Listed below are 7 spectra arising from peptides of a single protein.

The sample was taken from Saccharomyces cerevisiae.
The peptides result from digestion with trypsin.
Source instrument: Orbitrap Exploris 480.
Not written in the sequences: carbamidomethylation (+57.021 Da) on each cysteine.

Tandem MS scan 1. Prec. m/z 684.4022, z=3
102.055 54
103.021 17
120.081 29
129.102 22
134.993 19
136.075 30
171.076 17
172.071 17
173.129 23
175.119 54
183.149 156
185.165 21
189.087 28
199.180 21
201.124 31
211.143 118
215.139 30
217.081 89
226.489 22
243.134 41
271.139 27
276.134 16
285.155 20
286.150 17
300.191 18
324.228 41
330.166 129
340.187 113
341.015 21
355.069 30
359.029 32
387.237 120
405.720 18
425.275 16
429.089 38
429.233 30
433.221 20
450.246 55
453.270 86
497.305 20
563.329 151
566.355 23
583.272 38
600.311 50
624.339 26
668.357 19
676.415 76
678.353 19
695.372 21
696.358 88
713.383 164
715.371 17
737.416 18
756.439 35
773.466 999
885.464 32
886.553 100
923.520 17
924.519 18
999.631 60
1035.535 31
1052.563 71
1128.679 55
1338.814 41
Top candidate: TDLVGNLPIEILPIIFQR
Posterior probability: 99%
Fragment matches:
* 102.055 = Imm-E
* 120.081 = Imm-F
* 172.071 = internal GN
* 175.119 = y1
* 183.149 = internal LP-CO
* 189.087 = a2
* 211.143 = internal LP
* 215.139 = internal IE-CO
* 217.081 = b2
* 243.134 = internal IE
* 271.139 = internal VGN
* 276.134 = internal FQ
* 285.155 = internal GNL
* 286.150 = y2-NH3
* 324.228 = internal LPI
* 330.166 = b3
* 340.187 = internal PIE
* 387.237 = y6++
* 429.233 = b4
* 433.221 = y3-NH3
* 450.246 = y3
* 453.270 = internal LPIE
* 563.329 = y4
* 566.355 = internal PIEIL
* 583.272 = b6-NH3
* 676.415 = y5
* 695.372 = b7-H2O
* 696.358 = b7-NH3
* 713.383 = b7
* 756.439 = y6-NH3
* 773.466 = y6
* 886.553 = y7
* 923.520 = b9
* 924.519 = b9 13C
* 999.631 = y8
* 1035.535 = b10-NH3
* 1052.563 = b10
* 1128.679 = y9
* 1338.814 = y11

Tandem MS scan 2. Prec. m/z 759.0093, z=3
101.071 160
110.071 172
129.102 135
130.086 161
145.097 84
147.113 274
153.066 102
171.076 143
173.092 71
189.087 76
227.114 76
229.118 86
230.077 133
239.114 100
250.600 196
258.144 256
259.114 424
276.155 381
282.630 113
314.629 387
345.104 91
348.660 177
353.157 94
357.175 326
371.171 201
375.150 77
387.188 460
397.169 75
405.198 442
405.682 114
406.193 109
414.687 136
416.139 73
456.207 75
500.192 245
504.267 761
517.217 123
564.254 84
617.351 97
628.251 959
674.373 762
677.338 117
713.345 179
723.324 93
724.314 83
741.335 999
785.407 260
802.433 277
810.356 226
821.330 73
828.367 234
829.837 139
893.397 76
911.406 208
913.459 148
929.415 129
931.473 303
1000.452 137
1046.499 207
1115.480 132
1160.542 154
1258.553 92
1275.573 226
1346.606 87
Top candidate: HTNM[+15.9949]QISTADNDEQGIVEEK
Posterior probability: 99%
Fragment matches:
* 101.071 = Imm-Q
* 110.071 = Imm-H
* 129.102 = y1-H2O
* 130.086 = y1-NH3
* 145.097 = internal TA-CO
* 147.113 = y1
* 171.076 = internal ST-H2O
* 173.092 = internal TA
* 189.087 = internal ST
* 229.118 = internal VE
* 230.077 = internal DN
* 239.114 = b2
* 250.600 = b4++
* 258.144 = y2-H2O
* 276.155 = y2
* 314.629 = b5++
* 345.104 = internal DND
* 353.157 = b3
* 371.171 = b6++
* 375.150 = internal STAD
* 387.188 = y3-H2O
* 405.198 = y3
* 405.682 = b7-H2O++
* 414.687 = b7++
* 416.139 = internal ADND
* 456.207 = b8-H2O++
* 500.192 = b4
* 504.267 = y4
* 564.254 = b5-CH4SO
* 617.351 = y5
* 628.251 = b5
* 674.373 = y6
* 677.338 = b6-CH4SO
* 713.345 = a6
* 723.324 = b6-H2O
* 724.314 = b6-NH3
* 741.335 = b6
* 785.407 = y7-NH3
* 802.433 = y7
* 810.356 = b7-H2O
* 821.330 = b15-NH3++
* 828.367 = b7
* 829.837 = b15++
* 911.406 = b8-H2O
* 913.459 = y8-H2O
* 929.415 = b8
* 931.473 = y8
* 1000.452 = b9
* 1046.499 = y9
* 1115.480 = b10
* 1160.542 = y10
* 1258.553 = y11-NH3
* 1275.573 = y11
* 1346.606 = y12

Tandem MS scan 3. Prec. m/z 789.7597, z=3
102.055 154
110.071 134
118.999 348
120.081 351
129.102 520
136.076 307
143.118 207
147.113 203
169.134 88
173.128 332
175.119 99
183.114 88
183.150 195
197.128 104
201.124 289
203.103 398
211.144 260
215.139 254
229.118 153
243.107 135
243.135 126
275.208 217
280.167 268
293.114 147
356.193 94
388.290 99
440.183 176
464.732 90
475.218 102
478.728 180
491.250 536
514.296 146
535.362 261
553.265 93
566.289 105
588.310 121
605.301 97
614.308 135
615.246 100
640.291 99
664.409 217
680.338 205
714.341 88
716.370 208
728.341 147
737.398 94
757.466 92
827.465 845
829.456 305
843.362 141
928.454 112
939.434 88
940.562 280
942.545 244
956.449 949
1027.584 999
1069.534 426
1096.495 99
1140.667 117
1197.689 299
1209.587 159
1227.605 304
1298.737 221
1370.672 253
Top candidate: LDISHNFEITGISIYEFLKK
Posterior probability: 99%
Fragment matches:
* 102.055 = Imm-E
* 110.071 = Imm-H
* 120.081 = Imm-F
* 129.102 = y1-H2O
* 136.076 = Imm-Y
* 147.113 = y1
* 197.128 = internal IT-H2O
* 201.124 = a2
* 215.139 = internal IT
* 229.118 = b2
* 243.135 = internal EI
* 275.208 = y2
* 293.114 = internal YE
* 388.290 = y3
* 440.183 = internal YEF
* 478.728 = b8++
* 491.250 = internal FEIT
* 514.296 = y8++
* 535.362 = y4
* 553.265 = internal IYEF
* 566.289 = b5
* 605.301 = b11-H2O++
* 614.308 = b11++
* 664.409 = y5
* 680.338 = b6
* 827.465 = y6
* 928.454 = a8
* 956.449 = b8
* 1027.584 = y8
* 1069.534 = b9
* 1140.667 = y9
* 1197.689 = y10
* 1209.587 = b11-H2O
* 1227.605 = b11
* 1298.737 = y11

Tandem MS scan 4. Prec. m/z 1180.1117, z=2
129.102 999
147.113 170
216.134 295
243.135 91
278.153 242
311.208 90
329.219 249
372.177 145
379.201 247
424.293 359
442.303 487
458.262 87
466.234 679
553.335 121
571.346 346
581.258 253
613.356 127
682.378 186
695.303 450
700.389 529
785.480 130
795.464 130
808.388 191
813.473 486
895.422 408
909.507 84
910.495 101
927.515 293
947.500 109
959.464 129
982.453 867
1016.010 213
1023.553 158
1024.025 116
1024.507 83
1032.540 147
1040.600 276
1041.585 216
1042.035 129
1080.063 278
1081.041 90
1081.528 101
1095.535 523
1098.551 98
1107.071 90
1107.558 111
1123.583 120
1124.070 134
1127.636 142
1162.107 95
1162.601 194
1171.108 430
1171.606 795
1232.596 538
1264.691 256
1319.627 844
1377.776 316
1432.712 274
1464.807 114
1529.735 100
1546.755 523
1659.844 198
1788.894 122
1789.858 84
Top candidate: LSKLEEINLSHLSSLNDSTMK
Posterior probability: 99%
Fragment matches:
* 129.102 = y1-H2O
* 147.113 = y1
* 216.134 = internal SK
* 243.135 = internal LE
* 278.153 = y2
* 311.208 = b3-H2O
* 329.219 = b3
* 372.177 = internal LEE
* 379.201 = y3
* 424.293 = b4-H2O
* 442.303 = b4
* 458.262 = internal SKLE
* 466.234 = y4
* 553.335 = b5-H2O
* 571.346 = b5
* 581.258 = y5
* 682.378 = b6-H2O
* 695.303 = y6
* 700.389 = b6
* 785.480 = a7
* 795.464 = b7-H2O
* 808.388 = y7
* 813.473 = b7
* 895.422 = y8
* 909.507 = b8-H2O
* 910.495 = b8-NH3
* 927.515 = b8
* 947.500 = b17++
* 959.464 = y17++
* 982.453 = y9
* 1016.010 = y18++
* 1032.540 = b19-H2O++
* 1040.600 = b9
* 1080.063 = y19++
* 1095.535 = y10
* 1098.551 = b20-NH3++
* 1107.071 = b20++
* 1127.636 = b10
* 1171.108 = parent-H2O++
* 1171.606 = parent-NH3++
* 1232.596 = y11
* 1264.691 = b11
* 1319.627 = y12
* 1377.776 = b12
* 1432.712 = y13
* 1464.807 = b13
* 1529.735 = y14-NH3
* 1546.755 = y14
* 1659.844 = y15
* 1788.894 = y16

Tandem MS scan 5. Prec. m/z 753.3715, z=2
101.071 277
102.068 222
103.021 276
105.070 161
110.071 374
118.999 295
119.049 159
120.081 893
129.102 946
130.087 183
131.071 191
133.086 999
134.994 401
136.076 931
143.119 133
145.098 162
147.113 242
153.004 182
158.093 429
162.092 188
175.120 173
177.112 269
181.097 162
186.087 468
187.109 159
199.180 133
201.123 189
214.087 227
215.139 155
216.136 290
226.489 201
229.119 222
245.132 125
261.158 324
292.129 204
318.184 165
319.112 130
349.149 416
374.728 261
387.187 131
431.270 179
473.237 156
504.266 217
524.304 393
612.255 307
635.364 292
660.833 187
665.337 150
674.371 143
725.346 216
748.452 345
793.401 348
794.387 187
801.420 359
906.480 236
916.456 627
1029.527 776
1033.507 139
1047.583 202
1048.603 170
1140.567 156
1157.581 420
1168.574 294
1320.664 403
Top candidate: NAYQLDTARPDNK
Posterior probability: 99%
Fragment matches:
* 101.071 = Imm-Q
* 129.102 = y1-H2O
* 130.087 = y1-NH3
* 136.076 = Imm-Y
* 147.113 = y1
* 158.093 = a2
* 186.087 = b2
* 261.158 = y2
* 349.149 = b3
* 473.237 = y4
* 660.833 = y11++
* 801.420 = y7
* 916.456 = y8
* 1029.527 = y9
* 1033.507 = b9
* 1140.567 = y10-NH3
* 1157.581 = y10
* 1320.664 = y11

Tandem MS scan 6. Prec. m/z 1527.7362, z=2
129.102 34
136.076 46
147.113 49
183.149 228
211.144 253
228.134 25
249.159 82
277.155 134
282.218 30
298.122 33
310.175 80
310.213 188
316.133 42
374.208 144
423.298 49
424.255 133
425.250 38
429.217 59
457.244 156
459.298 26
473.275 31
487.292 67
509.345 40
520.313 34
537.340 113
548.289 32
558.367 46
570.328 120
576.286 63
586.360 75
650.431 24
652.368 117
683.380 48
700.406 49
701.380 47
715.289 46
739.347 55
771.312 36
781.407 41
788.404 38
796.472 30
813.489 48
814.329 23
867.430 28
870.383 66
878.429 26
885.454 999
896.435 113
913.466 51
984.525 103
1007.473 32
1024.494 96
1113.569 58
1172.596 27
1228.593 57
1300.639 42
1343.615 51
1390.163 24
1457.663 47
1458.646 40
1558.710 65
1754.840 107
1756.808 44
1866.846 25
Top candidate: LYPIVNLDEDQPVTNDDEVPSMLFYK
Posterior probability: 99%
Fragment matches:
* 129.102 = y1-H2O
* 136.076 = Imm-Y
* 147.113 = y1
* 183.149 = internal PI-CO
* 211.144 = internal PI
* 228.134 = internal NL
* 249.159 = a2
* 277.155 = b2
* 298.122 = internal PSM-H2O
* 310.175 = y2
* 310.213 = internal PIV
* 316.133 = internal PSM
* 374.208 = b3
* 424.255 = internal PIVN
* 429.217 = internal PSML
* 457.244 = y3
* 459.298 = a4
* 473.275 = internal YPIV
* 487.292 = b4
* 537.340 = internal PIVNL
* 558.367 = a5
* 570.328 = y4
* 576.286 = internal PSMLF
* 586.360 = b5
* 652.368 = internal PIVNLD
* 683.380 = b6-NH3
* 700.406 = b6
* 739.347 = internal PSMLFY
* 788.404 = y6
* 813.489 = b7
* 885.454 = y7
* 984.525 = y8
* 1113.569 = y9
* 1172.596 = b10
* 1228.593 = y10
* 1300.639 = b11
* 1343.615 = y11
* 1457.663 = y12
* 1558.710 = y13
* 1754.840 = y15

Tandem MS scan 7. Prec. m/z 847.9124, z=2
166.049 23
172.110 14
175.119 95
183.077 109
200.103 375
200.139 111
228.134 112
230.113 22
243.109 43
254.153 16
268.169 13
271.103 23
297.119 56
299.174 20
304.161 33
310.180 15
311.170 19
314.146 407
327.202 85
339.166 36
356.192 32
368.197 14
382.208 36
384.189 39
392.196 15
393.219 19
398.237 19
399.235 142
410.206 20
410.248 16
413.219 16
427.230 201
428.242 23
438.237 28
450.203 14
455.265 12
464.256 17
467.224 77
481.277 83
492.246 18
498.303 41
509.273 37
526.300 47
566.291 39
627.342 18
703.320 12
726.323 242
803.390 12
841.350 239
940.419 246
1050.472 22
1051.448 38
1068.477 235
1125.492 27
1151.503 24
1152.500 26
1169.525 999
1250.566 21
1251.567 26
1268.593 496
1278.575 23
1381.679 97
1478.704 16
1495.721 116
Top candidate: AQNLVTQVDCVYER
Posterior probability: 99%
Fragment matches:
* 172.110 = a2
* 175.119 = y1
* 183.077 = b2-NH3
* 200.103 = b2
* 200.139 = internal NL-CO
* 228.134 = internal NL
* 230.113 = internal TQ
* 243.109 = internal QN
* 297.119 = b3-NH3
* 304.161 = y2
* 314.146 = b3
* 327.202 = internal NLV
* 356.192 = internal QNL
* 399.235 = a4
* 410.206 = b4-NH3
* 427.230 = b4
* 467.224 = y3
* 498.303 = a5
* 509.273 = b5-NH3
* 526.300 = b5
* 566.291 = y4
* 627.342 = b6
* 726.323 = y5
* 803.390 = y13-H2O++
* 841.350 = y6
* 940.419 = y7
* 1050.472 = y8-H2O
* 1051.448 = y8-NH3
* 1068.477 = y8
* 1152.500 = y9-NH3
* 1169.525 = y9
* 1251.567 = y10-NH3
* 1268.593 = y10
* 1381.679 = y11
* 1478.704 = y12-NH3
* 1495.721 = y12

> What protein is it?
Protein DIA2 (DIA2, Q08496).

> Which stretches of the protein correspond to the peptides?
NAYQLDTARPDNK (58-70), TDLVGNLPIEILPIIFQR (204-221), HTNMQISTADNDEQGIVEEK (400-419), LYPIVNLDEDQPVTNDDEVPSMLFYK (522-547), LSKLEEINLSHLSSLNDSTMK (616-636), LDISHNFEITGISIYEFLKK (651-670), AQNLVTQVDCVYER (705-718).

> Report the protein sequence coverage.
The peptides cover 132 of the 732 residues, i.e. 18%.